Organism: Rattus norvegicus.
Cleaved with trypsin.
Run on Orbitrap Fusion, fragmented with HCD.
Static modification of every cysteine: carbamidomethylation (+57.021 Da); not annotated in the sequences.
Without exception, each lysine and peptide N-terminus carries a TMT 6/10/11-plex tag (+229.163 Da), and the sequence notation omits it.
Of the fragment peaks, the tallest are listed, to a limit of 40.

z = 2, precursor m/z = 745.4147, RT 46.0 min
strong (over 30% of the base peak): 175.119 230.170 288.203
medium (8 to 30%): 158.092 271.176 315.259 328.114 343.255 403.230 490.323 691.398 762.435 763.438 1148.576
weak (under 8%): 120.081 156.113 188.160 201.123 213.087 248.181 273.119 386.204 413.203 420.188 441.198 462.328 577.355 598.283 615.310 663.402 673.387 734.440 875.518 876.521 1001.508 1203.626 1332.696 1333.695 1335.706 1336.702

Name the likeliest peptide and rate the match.
IFSNALPDDLR
Estimated confidence: 0.99

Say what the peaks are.
y1+ = 175.119, y2+ = 288.203, y3+ = 403.230, y5+ = 615.310, b1+ = 343.255, b2+ = 490.323, b3+ = 577.355, b4+ = 691.398, b5+ = 762.435, b6+ = 875.518, y1-NH3+ = 158.092, y2-NH3+ = 271.176, y3-NH3+ = 386.204, y5-NH3+ = 598.283, b4-H2O+ = 673.387, a1+ = 315.259, a2+ = 462.328, a4+ = 663.402, a5+ = 734.440, PD internal = 213.087, SNA internal = 273.119, PDD internal = 328.114, FSNA internal = 420.188, LPDD internal = 441.198, imm(F) = 120.081, whole tag = 230.170